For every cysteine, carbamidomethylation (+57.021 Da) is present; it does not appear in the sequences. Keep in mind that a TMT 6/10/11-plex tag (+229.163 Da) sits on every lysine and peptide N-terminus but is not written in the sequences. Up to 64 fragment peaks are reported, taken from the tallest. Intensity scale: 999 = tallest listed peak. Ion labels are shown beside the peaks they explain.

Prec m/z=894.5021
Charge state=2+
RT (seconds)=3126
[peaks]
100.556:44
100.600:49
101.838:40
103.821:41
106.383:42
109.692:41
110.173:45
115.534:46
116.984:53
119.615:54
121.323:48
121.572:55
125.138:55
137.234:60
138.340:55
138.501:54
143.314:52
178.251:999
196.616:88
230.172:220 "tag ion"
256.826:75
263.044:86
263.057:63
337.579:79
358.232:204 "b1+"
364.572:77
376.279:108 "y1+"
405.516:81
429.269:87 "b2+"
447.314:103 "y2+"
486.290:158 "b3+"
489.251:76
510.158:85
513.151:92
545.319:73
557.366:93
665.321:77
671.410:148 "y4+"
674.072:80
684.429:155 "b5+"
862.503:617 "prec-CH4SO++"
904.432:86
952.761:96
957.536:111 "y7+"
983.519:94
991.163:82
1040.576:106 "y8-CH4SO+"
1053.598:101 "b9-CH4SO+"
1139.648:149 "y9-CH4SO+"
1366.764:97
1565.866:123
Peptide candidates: {"QAGVVM(ox)SAQHSAK": 0.99}
Mods: oxidation on M6
Calculated monoisotopic mass: 1786.9765 Da
Intensity explained: 39%
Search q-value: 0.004
Protein match: DNA ligase (ligA, B8FP44)
Position in protein: 571-583
Protein's organism: Desulfitobacterium hafniense
Residues whose order the peaks leave open: S7-Q9, H10-S11

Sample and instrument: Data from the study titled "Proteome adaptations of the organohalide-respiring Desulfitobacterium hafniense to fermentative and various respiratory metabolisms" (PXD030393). Organism(s): Desulfitobacterium hafniense DCB-2. The sample: strain: DCB-2; material: cells; extract: OFF-Gel peptide fraction; fraction: 12. Proteolysis: trypsin. MS2 spectra: HCD, acquired on Orbitrap Fusion Lumos.